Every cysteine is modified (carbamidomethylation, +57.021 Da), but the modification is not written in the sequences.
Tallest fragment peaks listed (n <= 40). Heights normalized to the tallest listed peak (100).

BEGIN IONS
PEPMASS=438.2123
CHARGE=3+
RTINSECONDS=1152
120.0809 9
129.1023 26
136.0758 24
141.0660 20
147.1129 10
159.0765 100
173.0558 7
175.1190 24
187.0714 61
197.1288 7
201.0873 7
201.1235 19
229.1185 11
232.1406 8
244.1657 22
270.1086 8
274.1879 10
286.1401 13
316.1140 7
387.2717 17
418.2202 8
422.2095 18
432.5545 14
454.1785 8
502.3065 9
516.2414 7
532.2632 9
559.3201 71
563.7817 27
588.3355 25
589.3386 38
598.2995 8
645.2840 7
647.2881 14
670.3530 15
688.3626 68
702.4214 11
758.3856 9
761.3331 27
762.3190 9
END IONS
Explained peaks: none
Candidates, best first: not identified
Measured neutral mass: 1311.615 Da

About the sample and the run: Sample from Homo sapiens. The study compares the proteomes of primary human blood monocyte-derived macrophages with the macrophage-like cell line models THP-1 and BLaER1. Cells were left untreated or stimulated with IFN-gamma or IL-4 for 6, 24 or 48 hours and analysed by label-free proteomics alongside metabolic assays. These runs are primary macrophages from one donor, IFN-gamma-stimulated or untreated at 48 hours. Conditions of this sample: material: PBMC-derived macrophages; treatment: untreated; time: 48 h; medium: RPMI-1640 with 5% human serum and M-CSF. The digestion used trypsin. Note that the data were acquired on Orbitrap Exploris 480 with HCD fragmentation.